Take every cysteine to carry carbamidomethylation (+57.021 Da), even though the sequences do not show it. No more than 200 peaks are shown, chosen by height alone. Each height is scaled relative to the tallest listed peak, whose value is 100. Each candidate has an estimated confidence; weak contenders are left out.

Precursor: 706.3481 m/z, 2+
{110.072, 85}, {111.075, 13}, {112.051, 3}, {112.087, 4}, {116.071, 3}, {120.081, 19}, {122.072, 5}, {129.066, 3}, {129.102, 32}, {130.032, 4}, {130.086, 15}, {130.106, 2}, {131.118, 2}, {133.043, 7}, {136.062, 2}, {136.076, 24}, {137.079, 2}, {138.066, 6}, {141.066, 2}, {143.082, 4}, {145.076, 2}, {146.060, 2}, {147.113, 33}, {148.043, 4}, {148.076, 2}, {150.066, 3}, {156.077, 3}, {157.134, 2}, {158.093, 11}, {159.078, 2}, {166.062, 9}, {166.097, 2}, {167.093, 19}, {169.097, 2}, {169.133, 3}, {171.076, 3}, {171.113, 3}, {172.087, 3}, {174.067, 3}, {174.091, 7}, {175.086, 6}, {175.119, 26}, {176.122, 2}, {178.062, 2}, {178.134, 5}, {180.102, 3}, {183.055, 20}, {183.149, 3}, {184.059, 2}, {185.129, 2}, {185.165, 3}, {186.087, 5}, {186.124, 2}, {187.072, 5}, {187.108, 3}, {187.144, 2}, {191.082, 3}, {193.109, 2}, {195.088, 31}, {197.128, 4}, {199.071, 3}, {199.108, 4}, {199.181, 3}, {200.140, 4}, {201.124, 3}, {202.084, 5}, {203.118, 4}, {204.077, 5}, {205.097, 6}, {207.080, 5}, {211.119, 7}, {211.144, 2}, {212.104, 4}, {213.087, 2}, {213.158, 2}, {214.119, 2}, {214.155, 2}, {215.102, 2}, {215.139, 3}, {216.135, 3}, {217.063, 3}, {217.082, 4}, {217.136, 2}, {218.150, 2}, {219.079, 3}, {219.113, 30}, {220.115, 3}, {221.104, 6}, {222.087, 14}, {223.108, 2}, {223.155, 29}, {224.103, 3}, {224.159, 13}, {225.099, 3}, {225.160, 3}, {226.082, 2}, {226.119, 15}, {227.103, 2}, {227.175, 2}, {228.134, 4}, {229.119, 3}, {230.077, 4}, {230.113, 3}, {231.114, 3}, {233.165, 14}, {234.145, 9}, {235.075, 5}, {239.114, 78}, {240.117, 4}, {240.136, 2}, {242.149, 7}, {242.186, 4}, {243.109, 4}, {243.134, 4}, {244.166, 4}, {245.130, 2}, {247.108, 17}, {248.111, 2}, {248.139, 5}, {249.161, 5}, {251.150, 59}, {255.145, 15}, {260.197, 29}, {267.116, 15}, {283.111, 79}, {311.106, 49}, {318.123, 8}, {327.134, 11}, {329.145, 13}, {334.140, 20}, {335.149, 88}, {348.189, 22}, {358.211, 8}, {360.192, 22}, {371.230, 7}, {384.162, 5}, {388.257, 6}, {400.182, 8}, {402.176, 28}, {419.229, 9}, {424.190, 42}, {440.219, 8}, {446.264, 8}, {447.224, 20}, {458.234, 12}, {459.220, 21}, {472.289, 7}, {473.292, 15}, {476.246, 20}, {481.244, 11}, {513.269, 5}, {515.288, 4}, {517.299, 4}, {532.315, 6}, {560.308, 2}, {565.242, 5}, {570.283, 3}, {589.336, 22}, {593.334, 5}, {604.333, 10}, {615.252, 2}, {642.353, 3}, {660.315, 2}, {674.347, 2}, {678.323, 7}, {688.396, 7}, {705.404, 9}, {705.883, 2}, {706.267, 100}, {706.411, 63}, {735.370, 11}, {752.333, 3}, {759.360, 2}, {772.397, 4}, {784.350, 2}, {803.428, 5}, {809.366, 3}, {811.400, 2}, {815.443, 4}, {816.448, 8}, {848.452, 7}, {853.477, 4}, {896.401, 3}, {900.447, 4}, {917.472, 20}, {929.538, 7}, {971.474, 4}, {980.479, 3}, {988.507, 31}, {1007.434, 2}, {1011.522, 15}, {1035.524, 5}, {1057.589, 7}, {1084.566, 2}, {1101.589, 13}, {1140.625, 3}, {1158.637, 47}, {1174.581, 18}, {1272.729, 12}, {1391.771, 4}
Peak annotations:
- y1, 147.113
- y2, 234.145
- y3, 348.189
- y4, 476.246
- y5, 589.336
- y6, 688.396
- y7, 803.428
- y8, 917.472
- y9, 988.507
- y10, 1101.589
- b2, 311.106
- b3, 424.190
- y1-H2O, 129.102
- y1-NH3, 130.086
- y2-H2O, 216.135
- y4-H2O, 458.234
- y4-NH3, 459.220
- y8-NH3, 900.447
- y9-NH3, 971.474
- y10-NH3, 1084.566
- b2-CH4SO, 247.108
- b3-CH4SO, 360.192
- a2, 283.111
- parent-CH4SO²⁺, 674.347
- int(NDV), 329.145
- int(ANDV), 400.182
- immonium Y, 136.076
- y1-H2O+i, 130.106
- immonium Y+i, 137.079
- b2-CH4SO+i, 248.111
Plausible peptides:
1. M[+15.9949]YLANDVIQNSK	0.99
PTMs: oxidation on M1; Mass error: +0.2 ppm; Precursor neutral mass: 1410.682 Da; Peptide ends: one end was not made by the enzyme

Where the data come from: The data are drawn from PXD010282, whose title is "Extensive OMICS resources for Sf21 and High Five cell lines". The study's record names Spodoptera frugiperda and Trichoplusia ni. Sample conditions: strain: Sf21; material: cells; extract: tryptic peptides, high pH reversed-phase prefractionated; method: MaxQuant Andromeda peak list, HCD FTMS. The proteins underwent trypsin digestion. These are deconvoluted peaks, so an ion of higher charge, the precursor included, can appear at its 1+ m/z.